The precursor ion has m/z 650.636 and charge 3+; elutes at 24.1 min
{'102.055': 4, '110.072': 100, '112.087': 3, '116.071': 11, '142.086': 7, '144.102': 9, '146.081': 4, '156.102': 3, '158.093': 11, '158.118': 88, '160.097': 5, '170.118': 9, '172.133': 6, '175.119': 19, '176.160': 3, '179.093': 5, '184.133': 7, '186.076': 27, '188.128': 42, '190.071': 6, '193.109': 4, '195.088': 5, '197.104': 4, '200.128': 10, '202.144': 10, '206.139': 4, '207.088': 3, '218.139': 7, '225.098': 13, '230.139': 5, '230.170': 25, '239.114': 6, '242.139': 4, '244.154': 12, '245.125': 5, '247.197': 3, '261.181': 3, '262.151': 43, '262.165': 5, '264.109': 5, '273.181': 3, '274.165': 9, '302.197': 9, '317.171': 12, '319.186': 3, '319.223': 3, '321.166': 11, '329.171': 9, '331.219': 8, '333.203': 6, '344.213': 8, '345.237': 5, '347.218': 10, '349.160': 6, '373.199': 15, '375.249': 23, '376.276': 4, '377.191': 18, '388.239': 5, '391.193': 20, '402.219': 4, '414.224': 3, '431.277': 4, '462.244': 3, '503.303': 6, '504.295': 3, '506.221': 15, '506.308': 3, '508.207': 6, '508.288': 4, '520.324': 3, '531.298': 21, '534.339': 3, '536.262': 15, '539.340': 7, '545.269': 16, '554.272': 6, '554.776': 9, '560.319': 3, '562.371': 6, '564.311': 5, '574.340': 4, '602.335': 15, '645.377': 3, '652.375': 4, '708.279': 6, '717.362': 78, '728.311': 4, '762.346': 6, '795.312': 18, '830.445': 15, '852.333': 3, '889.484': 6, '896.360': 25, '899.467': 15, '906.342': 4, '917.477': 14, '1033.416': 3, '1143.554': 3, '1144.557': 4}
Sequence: [TMT6plex]-TGE[Methyl]ADLSHTSSDDESR (confidence 0.90)
Modifications: a TMT 6/10/11-plex tag on the N-terminus and methylation on E3
Matched intensity: 47%
Backbone bonds with an ion: 14 of 15
Source protein: Obscurin (Obscn, A2AAJ9)
Protein's organism: Mus musculus
Explained peaks: imm(E) 102.055 | imm(H) 110.072 | imm(R-NH3) 112.087 | y(1)-NH3 158.093 | y(1) 175.119 | SH-CO internal 197.104 | SH-H2O internal 207.088 | SH internal 225.098 | whole tag 230.170 | HT internal 239.114 | y(2)-NH3 245.125 | y(2) 262.151 | b(1) 331.219 | b(2) 388.239 | y(3) 391.193 | a(3) 503.303 | y(4) 506.221 | y(9)-H2O++ 508.207 | b(3) 531.298 | a(4) 574.340 | b(4) 602.335 | y(6) 708.279 | b(5) 717.362 | y(7) 795.312 | b(6) 830.445 | a(7) 889.484 | y(8) 896.360 | b(7)-H2O 899.467 | b(7) 917.477 | y(9) 1033.416

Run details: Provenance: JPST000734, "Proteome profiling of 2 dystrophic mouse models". organism=Mus musculus. Proteolysis was carried out with trypsin. Fragment spectra were generated by HCD and measured on Q Exactive.